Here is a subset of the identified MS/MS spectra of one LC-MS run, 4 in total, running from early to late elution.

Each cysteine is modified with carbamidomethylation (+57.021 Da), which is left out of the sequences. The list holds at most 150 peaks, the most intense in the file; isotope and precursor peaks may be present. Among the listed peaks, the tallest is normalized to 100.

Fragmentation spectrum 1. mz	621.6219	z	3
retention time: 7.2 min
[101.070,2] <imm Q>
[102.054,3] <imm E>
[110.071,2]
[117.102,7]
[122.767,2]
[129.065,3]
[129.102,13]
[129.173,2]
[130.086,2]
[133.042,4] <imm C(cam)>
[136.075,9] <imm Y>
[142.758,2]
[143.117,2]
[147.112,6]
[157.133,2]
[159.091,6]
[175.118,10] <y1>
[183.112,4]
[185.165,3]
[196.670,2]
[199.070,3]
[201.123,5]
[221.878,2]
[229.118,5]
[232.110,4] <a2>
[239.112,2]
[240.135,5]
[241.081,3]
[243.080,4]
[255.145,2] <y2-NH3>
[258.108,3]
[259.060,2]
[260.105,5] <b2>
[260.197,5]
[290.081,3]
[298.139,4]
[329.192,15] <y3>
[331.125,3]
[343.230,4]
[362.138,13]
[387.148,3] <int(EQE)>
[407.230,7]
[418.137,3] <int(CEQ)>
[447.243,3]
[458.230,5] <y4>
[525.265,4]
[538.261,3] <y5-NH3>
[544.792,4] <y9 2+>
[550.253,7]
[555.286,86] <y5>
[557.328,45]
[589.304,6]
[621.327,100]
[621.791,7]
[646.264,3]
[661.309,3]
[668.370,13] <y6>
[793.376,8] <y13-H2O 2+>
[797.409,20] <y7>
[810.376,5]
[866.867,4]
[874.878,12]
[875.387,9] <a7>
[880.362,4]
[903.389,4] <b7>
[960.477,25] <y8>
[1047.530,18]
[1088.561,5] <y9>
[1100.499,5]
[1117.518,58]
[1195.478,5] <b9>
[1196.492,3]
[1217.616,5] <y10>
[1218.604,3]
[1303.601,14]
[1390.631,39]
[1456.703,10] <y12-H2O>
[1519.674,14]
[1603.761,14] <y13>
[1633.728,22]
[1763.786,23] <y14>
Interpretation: VCEQEEKYEIPEGPR
Estimated probability: 0.99
Runners-up: nothing close
Calculated mass: 1861.8516 Da | Bond coverage: 11 of 14

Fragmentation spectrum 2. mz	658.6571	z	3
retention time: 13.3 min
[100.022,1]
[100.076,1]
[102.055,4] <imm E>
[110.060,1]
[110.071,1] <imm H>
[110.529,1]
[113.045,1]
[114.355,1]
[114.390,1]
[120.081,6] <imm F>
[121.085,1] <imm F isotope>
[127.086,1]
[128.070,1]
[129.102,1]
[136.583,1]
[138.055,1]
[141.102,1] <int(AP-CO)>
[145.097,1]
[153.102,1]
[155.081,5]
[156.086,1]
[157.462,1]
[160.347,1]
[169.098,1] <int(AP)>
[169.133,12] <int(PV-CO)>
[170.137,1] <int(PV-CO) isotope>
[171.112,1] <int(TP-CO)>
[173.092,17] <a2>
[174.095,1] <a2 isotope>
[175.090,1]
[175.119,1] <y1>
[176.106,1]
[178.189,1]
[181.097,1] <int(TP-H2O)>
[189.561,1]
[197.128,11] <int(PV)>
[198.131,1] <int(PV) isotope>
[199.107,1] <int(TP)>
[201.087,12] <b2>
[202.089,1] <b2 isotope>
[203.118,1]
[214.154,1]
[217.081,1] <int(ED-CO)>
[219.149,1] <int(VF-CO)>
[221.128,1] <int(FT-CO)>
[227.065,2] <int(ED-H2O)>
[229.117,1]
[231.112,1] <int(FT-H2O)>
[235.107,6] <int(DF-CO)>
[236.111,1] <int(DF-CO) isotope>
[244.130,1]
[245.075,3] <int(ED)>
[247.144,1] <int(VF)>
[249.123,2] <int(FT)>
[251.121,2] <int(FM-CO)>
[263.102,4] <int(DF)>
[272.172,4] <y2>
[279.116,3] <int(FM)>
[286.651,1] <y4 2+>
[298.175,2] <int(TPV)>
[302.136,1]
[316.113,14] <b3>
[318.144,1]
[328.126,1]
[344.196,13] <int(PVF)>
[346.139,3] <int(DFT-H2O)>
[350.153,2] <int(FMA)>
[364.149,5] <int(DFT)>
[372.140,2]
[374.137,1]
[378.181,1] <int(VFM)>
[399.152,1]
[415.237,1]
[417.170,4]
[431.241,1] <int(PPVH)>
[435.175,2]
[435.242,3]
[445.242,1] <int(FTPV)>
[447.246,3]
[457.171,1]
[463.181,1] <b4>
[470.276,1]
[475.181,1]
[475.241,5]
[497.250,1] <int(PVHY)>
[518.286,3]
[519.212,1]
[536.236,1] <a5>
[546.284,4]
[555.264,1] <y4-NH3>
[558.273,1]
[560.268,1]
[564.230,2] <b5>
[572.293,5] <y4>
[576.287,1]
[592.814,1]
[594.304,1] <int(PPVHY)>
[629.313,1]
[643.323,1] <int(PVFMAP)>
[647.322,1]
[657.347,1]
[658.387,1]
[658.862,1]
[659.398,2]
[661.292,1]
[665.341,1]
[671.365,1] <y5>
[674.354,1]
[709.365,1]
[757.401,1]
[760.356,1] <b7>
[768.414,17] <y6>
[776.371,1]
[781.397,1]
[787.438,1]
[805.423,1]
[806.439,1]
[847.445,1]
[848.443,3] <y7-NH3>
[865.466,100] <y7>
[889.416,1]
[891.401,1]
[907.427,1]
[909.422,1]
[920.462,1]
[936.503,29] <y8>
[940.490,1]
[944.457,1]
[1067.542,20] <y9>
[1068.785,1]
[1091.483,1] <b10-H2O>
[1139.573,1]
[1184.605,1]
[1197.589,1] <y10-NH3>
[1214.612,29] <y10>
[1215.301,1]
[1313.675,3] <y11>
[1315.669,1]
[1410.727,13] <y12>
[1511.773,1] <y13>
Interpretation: AEDFTPVFMAPPVHYPR
Estimated probability: 0.99
Runners-up: nothing close
Calculated mass: 1972.9506 Da | Bond coverage: 14 of 16

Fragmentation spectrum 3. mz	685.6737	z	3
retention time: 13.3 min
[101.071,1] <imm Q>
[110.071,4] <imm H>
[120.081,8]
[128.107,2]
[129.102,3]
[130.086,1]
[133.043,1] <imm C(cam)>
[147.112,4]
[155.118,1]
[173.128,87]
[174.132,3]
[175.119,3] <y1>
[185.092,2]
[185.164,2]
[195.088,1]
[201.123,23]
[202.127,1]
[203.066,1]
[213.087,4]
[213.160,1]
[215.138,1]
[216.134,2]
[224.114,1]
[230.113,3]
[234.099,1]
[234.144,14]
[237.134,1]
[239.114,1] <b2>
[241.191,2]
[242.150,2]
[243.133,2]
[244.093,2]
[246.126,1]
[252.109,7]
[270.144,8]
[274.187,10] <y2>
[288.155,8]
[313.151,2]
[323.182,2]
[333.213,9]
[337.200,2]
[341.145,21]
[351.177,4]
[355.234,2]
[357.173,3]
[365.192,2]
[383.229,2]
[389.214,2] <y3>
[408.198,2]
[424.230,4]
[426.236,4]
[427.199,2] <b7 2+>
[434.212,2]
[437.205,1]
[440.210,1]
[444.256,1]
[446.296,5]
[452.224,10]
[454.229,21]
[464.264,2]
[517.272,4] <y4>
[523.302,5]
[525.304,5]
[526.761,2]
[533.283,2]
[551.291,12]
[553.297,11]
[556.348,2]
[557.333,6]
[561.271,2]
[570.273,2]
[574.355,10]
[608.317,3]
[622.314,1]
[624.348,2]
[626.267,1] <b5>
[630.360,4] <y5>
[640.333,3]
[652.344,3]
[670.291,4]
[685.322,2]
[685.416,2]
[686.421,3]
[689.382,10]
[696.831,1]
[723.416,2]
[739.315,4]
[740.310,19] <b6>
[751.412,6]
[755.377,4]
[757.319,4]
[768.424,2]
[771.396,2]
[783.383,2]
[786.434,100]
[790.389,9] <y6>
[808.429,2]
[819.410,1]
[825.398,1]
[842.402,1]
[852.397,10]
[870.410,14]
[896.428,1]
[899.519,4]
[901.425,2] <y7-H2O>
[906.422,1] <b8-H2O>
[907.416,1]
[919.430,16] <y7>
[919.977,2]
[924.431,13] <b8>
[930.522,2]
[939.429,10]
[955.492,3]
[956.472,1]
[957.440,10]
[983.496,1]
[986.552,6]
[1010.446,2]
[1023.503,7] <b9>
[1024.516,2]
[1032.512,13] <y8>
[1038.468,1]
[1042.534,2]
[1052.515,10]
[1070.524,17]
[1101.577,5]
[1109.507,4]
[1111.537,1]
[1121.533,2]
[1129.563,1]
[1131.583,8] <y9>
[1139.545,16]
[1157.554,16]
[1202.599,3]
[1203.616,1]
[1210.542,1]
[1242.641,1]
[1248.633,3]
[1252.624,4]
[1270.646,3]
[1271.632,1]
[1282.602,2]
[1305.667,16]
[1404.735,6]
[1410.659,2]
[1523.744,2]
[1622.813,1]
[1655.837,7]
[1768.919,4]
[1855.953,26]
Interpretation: HTWSNNLAVLECLQDVR
Estimated probability: 0.90
Runners-up: nothing close
Calculated mass: 2054.0004 Da | Bond coverage: 13 of 16

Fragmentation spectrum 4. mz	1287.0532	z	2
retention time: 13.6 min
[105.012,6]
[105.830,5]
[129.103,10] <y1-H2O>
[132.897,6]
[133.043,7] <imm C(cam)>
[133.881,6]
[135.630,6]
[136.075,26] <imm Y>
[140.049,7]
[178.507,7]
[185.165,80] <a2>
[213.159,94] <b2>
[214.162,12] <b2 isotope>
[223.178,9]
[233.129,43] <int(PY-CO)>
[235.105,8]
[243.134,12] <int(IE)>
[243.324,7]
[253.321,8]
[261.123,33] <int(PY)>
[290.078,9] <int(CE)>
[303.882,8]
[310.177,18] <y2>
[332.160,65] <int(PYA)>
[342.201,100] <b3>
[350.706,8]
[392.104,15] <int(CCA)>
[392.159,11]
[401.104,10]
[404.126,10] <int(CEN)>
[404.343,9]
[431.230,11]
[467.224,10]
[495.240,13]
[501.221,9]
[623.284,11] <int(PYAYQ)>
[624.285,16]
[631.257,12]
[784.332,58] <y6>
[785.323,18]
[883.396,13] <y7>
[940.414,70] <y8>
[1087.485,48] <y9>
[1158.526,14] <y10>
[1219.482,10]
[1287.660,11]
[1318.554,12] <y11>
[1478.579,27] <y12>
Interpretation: VIEMPYAYQCCAFGVCENAYK
Estimated probability: 0.99
Runners-up: nothing close
Calculated mass: 2572.0895 Da | Bond coverage: 10 of 20

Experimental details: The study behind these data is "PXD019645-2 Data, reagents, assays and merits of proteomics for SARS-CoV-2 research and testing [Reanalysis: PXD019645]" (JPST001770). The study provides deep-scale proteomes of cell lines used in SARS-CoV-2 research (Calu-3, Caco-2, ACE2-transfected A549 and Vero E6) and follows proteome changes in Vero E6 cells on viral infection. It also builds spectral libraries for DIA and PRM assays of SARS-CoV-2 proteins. Proteolysis was carried out with trypsin. MS/MS acquired on Orbitrap Fusion Lumos.